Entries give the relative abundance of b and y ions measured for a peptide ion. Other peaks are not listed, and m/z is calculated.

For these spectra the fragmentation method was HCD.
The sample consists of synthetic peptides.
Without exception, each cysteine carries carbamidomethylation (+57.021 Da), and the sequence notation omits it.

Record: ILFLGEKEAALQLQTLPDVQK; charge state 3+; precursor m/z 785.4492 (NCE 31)
147.113 / 9 [y1]
227.175 / 49 [b2]
275.171 / 12 [y2]
293.663 / 3 [y5++]
374.240 / 42 [y3]
374.244 / 42 [b3]
487.328 / 6 [b4]
489.267 / 4 [y4]
501.287 / 3 [b9++]
536.805 / 5 [b10++]
585.330 / 1 [y10++]
586.320 / 100 [y5]
593.348 / 4 [b11++]
657.377 / 6 [b12++]
673.392 / 5 [b6]
699.404 / 29 [y6]
713.919 / 2 [b13++]
800.451 / 42 [y7]
928.510 / 20 [y8]
930.529 / 7 [b8]
934.510 / 2 [y17++]
1001.567 / 6 [b9]
1041.594 / 19 [y9]
1072.604 / 17 [b10]
1169.652 / 3 [y10]
1185.688 / 10 [b11]
1282.737 / 2 [y11]
1313.746 / 8 [b12]
1426.830 / 2 [b13]

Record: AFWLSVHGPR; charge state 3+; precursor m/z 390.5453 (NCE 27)
175.119 / 3 [y1]
219.113 / 15 [b2]
233.630 / 19 [y4++]
272.172 / 50 [y2]
326.680 / 23 [y6++]
329.193 / 31 [y3]
383.222 / 43 [y7++]
405.192 / 1 [b3]
466.252 / 32 [y4]
476.262 / 37 [y8++]
549.796 / 4 [y9++]
565.320 / 13 [y5]
652.353 / 100 [y6]
765.437 / 34 [y7]
951.516 / 1 [y8]

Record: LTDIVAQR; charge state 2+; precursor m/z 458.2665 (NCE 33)
175.119 / 50 [y1]
215.139 / 28 [b2]
330.166 / 23 [b3]
374.215 / 25 [y3]
473.283 / 55 [y4]
586.367 / 39 [y5]
701.394 / 100 [y6]
802.442 / 41 [y7]

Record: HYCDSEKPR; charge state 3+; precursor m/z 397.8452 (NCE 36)
175.119 / 69 [y1]
272.172 / 100 [y2]
301.130 / 54 [b2]
400.267 / 41 [y3]
529.309 / 15 [y4]
576.187 / 13 [b4]
616.341 / 18 [y5]
731.368 / 20 [y6]
891.399 / 7 [y7]

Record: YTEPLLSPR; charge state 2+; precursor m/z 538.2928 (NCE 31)
175.119 / 1 [y1]
265.118 / 12 [b2]
272.172 / 6 [y2]
293.190 / 1 [y5++]
341.716 / 23 [y6++]
359.204 / 20 [y3]
394.161 / 2 [b3]
472.288 / 15 [y4]
491.214 / 1 [b4]
585.372 / 9 [y5]
682.425 / 100 [y6]
811.467 / 30 [y7]
912.515 / 12 [y8]

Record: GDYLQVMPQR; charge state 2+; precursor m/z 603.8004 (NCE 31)
173.056 / 2 [b2]
175.119 / 14 [y1]
303.178 / 2 [y2]
336.119 / 58 [b3]
379.703 / 2 [y6++]
400.230 / 67 [y3]
449.203 / 10 [b4]
531.271 / 63 [y4]
577.262 / 4 [b5]
630.339 / 81 [y5]
676.330 / 3 [b6]
758.398 / 100 [y6]
871.482 / 25 [y7]
1034.545 / 2 [y8]